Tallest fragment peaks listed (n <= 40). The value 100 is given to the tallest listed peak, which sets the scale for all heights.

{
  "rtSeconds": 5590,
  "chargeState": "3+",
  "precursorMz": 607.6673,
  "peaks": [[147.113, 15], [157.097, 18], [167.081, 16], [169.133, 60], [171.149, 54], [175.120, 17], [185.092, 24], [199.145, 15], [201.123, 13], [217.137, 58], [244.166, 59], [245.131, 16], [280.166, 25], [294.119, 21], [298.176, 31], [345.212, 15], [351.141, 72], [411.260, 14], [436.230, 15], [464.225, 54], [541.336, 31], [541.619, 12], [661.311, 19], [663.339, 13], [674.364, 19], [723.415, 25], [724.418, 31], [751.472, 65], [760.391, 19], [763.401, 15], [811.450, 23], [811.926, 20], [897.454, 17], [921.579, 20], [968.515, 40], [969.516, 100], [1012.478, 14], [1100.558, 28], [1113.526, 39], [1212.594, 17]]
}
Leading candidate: VVPSLLVTDHVENSGVR
Probability: 99%
Elemental formula: C79H133N23O26
Share of listed intensity explained: 27%
Backbone bonds with an ion: 9 of 16
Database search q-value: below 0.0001
Order not shown by the fragments: S4-L5, V11-V16
Annotated peaks:
a2: 171.149
y1: 175.120
b2: 199.145
int(PSL-18): 280.166
int(PSL): 298.176
int(PSLL): 411.260
y15^3: 541.619
y12^2: 663.339
y7: 760.391
y14^2: 763.401
y15^2: 811.926
y8: 897.454
y9: 1012.478
y10: 1113.526
y11: 1212.594

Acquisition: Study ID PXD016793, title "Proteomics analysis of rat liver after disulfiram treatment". Material from Rattus norvegicus was analysed. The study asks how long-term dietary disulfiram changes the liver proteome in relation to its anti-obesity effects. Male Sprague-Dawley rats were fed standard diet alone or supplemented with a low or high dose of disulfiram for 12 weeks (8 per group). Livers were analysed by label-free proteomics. The digest was prepared with trypsin. Setup: Q Exactive, HCD.